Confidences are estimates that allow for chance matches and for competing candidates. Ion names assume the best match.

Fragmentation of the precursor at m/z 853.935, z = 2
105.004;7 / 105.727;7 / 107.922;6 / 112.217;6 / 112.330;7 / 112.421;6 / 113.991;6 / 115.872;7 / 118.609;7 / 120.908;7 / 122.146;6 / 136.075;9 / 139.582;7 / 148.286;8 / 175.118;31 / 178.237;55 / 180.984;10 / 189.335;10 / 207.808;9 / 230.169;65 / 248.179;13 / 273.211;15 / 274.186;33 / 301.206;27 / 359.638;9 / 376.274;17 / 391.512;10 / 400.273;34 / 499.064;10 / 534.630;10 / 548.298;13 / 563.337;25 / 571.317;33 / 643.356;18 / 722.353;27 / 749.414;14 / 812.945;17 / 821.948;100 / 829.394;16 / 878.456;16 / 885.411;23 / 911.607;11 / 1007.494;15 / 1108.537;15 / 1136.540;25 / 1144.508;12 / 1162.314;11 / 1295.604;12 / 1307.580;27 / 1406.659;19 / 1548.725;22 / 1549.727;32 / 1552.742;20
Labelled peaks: [(136.075, "Imm-Y"), (175.118, "y1"), (230.169, "cleaved tag"), (273.211, "a1"), (274.186, "y2"), (301.206, "b1"), (400.273, "b2"), (563.337, "b3"), (571.317, "y5"), (749.414, "b4"), (829.394, "y7"), (878.456, "b5"), (1007.494, "b6"), (1108.537, "a7"), (1136.540, "b7"), (1307.580, "y10"), (1406.659, "y11")]
Peptide matches:
1) (tmt)-AVYWEEEPAEVR - 99%
Modifications: a TMT 6/10/11-plex tag on the N-terminus; Bonds covered: 9 of 11; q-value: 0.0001; Species: Felis catus

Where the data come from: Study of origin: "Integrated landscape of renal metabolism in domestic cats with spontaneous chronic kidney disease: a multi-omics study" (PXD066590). The sample was prepared from Felis catus. Recorded for this sample: material: kidney cortex. The enzyme used for digestion was trypsin. Note that the instrument was Orbitrap Fusion Lumos.